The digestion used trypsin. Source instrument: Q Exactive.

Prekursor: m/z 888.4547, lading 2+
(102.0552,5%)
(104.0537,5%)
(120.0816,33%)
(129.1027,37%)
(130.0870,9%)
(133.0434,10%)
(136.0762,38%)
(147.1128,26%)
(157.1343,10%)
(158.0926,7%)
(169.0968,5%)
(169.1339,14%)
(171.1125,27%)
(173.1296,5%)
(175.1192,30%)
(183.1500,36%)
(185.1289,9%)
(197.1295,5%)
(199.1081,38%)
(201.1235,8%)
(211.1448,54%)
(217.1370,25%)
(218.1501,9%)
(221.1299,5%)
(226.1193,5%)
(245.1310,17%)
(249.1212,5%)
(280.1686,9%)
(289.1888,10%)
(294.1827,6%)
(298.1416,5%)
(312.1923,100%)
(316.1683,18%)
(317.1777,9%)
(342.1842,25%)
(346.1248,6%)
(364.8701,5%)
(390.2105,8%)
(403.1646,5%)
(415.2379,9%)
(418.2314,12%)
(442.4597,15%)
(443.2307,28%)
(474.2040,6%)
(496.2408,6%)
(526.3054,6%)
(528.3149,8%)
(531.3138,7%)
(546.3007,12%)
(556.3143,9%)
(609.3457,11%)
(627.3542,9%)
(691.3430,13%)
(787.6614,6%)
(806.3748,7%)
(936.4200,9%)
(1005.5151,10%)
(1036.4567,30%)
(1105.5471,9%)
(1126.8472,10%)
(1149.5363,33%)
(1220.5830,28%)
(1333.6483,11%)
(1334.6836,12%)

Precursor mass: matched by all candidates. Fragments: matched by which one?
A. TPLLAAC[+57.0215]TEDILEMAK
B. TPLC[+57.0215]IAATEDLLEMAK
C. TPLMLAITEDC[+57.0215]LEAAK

Choose C, TPLMLAITEDC[+57.0215]LEAAK.

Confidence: very strong
Ions assigned:
imm(E): 102.0552
imm(M): 104.0537
y1-H2O: 129.1027
y1-NH3: 130.0870
imm(C(cam)): 133.0434
y1: 147.1128
int LA-CO: 157.1343
a2: 171.1125
int PL-CO: 183.1500
int LA: 185.1289
b2: 199.1081
y2-NH3: 201.1235
int PL: 211.1448
int LM-CO: 217.1370
y2: 218.1501
int LM: 245.1310
y3: 289.1888
b3-H2O: 294.1827
b3: 312.1923
int MLA: 316.1683
int PLM: 342.1842
int TED: 346.1248
int C[+57.0215]LE: 403.1646
a4: 415.2379
y4: 418.2314
b4: 443.2307
int C[+57.0215]LEA: 474.2040
int PLMLA: 526.3054
y5: 531.3138
b5: 556.3143
b6-H2O: 609.3457
b6: 627.3542
y6: 691.3430
y7: 806.3748
y9: 1036.4567
y10: 1149.5363
y11: 1220.5830
y12: 1333.6483